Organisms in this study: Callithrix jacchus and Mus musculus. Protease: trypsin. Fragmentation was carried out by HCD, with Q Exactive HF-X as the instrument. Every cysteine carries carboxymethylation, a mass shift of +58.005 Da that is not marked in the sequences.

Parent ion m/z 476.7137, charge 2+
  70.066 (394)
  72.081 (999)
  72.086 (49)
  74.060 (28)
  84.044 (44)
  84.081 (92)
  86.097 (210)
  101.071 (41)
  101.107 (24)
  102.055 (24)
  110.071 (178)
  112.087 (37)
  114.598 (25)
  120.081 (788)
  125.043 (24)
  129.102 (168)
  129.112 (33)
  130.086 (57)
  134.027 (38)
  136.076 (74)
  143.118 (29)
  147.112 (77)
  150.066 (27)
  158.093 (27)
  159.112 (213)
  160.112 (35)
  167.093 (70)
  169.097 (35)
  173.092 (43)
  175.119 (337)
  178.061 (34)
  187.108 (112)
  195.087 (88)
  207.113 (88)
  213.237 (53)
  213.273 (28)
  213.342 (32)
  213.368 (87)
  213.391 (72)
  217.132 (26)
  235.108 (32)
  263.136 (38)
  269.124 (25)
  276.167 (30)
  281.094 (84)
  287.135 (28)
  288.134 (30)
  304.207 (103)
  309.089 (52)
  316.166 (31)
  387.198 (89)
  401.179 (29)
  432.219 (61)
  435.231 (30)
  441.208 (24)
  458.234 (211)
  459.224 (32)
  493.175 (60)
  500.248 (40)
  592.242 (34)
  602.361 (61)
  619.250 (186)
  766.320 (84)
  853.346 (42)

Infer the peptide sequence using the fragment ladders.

Taking the precursor at m/z 476.7137 with its charge of 2+, we get a neutral mass of 951.413 Da.

Take water plus a proton (19.018) as the start and read the y series from the C-terminus:
y1 175.119: +156.101 = R
y3 387.198: +212.079 = a mass that would fit D + P
y4 458.234: +71.036 = A
y5 619.250: +161.016 = C(+58.01)
y6 766.320: +147.070 = F
y7 853.346: +87.026 = S
Taking the last y ion from MH+ leaves 99.07 = V

Partial sequence: VSFCA[212.079 Da]R.

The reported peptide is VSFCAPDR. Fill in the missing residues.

Gap 212.079 -> PD (212.080)
Calculated mass 951.412 Da; observed 951.413 Da.

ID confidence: confident, 99%
Assignments:
70.066	P immonium
72.081	V immonium
112.087	R-NH3 immonium
120.081	F immonium
129.112	R immonium
158.093	y1-NH3
159.112	a2
169.097	b2-H2O
175.119	y1
187.108	b2
207.113	SF-CO internal
235.108	SF internal
281.094	FC-CO internal
309.089	FC internal
316.166	b3-H2O
387.198	y3
441.208	y4-NH3
458.234	y4
619.250	y5
766.320	y6
853.346	y7